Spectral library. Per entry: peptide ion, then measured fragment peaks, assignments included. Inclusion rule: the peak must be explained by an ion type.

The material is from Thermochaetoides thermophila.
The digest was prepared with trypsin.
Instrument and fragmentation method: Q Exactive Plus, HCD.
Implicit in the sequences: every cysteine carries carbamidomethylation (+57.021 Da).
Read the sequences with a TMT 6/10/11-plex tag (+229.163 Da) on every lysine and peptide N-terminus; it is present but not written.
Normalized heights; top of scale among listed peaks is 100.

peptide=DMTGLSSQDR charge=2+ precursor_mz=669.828
112.086:6% <Imm-R-NH3>
158.092:11% <y1-NH3>
175.118:100% <y1>
230.169:46% <whole tag>
273.119:13% <y2-NH3>
345.196:42% <b1>
401.177:5% <y3-NH3>
448.241:9% <a2>
476.236:16% <b2>
549.289:5% <a3>
577.284:17% <b3>
592.269:7% <y5>
634.305:33% <b4>
660.822:39% <p-H2O++>
705.351:6% <y6>
719.397:13% <a5>
747.390:47% <b5>
762.371:20% <y7>
806.424:5% <a6>
816.412:9% <b6-H2O>
834.421:30% <b6>
863.421:21% <y8>
903.446:7% <b7-H2O>
921.447:11% <b7>
994.459:51% <y9>
1049.507:10% <b8>
1164.535:60% <b9>
Confidence: 99%

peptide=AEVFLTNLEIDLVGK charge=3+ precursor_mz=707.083
120.080:5% <Imm-F>
200.139:3% <int. NL-CO>
216.097:6% <int. TN>
225.123:3% <int. LE-H2O>
228.133:4% <int. NL>
229.118:4% <int. EV>
230.170:10% <whole tag>
243.133:6% <int. LE>
329.180:3% <int. LTN>
357.176:3% <int. NLE>
376.275:16% <y1>
433.296:100% <y2>
458.225:4% <int. TNLE>
529.317:17% <b3>
532.364:48% <y3>
645.449:15% <y4>
676.385:37% <b4>
760.475:32% <y5>
789.468:41% <b5>
872.501:9% <b6-H2O>
873.567:14% <y6>
890.516:22% <b6>
976.566:3% <a7>
986.546:7% <b7-H2O>
1002.604:6% <y7>
1004.558:40% <b7>
1117.641:7% <b8>
1246.682:15% <b9>
1474.782:4% <b11>
1475.797:5% <b11 iso1>
Confidence: 99%